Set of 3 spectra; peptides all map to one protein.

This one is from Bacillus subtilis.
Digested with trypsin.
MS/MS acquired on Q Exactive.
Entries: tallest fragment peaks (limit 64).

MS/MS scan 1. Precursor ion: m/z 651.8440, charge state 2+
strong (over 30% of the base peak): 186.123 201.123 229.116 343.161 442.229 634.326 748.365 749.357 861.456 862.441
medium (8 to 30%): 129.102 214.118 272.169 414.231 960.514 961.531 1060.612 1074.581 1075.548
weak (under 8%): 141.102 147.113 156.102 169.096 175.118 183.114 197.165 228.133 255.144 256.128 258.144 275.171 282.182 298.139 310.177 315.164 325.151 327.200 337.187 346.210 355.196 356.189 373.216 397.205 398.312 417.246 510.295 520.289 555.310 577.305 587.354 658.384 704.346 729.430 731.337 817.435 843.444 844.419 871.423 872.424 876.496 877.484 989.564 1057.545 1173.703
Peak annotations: y(1) 175.118, internal NV-CO 186.123, a(2) 201.123, internal NV 214.118, internal IN 228.133, b(2) 229.116, y(2)-NH3 255.144, y(2) 272.169, a(3) 315.164, b(3)-H2O 325.151, internal INV 327.200, b(3) 343.161, y(3)-NH3 356.189, y(3) 373.216, a(4) 414.231, b(4) 442.229, y(4) 520.289, b(5) 555.310, y(5) 577.305, y(6) 634.326, y(7)-NH3 731.337, y(7) 748.365, y(8)-H2O 843.444, y(8)-NH3 844.419, y(8) 861.456, y(9) 960.514, y(10)-NH3 1057.545, y(10) 1074.581
Hits: {"DINVINGGFTPR": "confident"}

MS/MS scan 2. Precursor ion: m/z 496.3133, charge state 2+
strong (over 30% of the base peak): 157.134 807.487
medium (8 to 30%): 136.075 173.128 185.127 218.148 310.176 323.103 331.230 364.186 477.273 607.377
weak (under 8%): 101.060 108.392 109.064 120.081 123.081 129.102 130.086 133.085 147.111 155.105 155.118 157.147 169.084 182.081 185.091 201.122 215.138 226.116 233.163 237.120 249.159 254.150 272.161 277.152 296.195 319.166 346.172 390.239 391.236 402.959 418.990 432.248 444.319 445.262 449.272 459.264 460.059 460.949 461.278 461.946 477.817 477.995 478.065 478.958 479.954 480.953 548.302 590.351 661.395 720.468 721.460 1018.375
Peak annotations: y(1)-H2O 129.102, y(1)-NH3 130.086, imm Y 136.075, y(1) 147.111, a(2) 157.134, b(2) 185.127, y(2)-NH3 201.122, y(2) 218.148, internal LY-CO 249.159, b(3)-H2O 254.150, b(3) 272.161, internal LY 277.152, y(3) 331.230, internal SLY-H2O 346.172, internal SLY 364.186, y(4) 444.319, b(5) 548.302, y(5)-NH3 590.351, y(5) 607.377, b(6) 661.395, y(6) 720.468, y(7) 807.487
Hits: {"AISLYLIAK": "confident"}

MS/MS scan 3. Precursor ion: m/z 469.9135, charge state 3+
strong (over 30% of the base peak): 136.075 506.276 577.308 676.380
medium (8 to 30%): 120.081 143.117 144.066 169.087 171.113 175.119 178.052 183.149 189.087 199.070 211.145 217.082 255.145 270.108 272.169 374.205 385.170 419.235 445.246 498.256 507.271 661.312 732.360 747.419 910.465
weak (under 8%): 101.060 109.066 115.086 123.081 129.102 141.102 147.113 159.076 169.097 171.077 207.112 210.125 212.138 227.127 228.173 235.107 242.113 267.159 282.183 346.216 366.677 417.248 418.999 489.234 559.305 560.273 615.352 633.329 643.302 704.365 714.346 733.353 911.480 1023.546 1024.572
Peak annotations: imm F 120.081, imm Y 136.075, internal AP-CO 141.102, internal AV-CO 143.117, internal AS 159.076, internal AP 169.097, internal AV 171.113, y(1) 175.119, internal PL-CO 183.149, a(2) 189.087, b(2)-H2O 199.070, internal YA-CO 207.112, y(3)(2+) 210.125, internal PL 211.145, b(2) 217.082, internal YA 235.107, y(2)-NH3 255.145, b(3)-H2O 270.108, y(2) 272.169, internal APL 282.183, y(7)(2+) 374.205, b(4) 385.170, y(3) 419.235, internal APLY 445.246, b(5) 498.256, y(4) 506.276, y(5)-H2O 559.305, y(5)-NH3 560.273, y(5) 577.308, internal PLYAVA 615.352, b(6)-H2O 643.302, b(6) 661.312, y(6) 676.380, p(2+) 704.365, b(7)-H2O 714.346, b(7) 732.360, y(7) 747.419, y(8) 910.465, y(9) 1023.546
Hits: {"DTAPLYAVASFPR": "confident"}

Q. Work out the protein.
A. Uncharacterized protein YjdH (yjdH, O31649).

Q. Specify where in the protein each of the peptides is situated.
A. DINVINGGFTPR (80-91), DTAPLYAVASFPR (92-104), AISLYLIAK (122-130).

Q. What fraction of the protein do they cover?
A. In residues: 34 of 131, or 26%.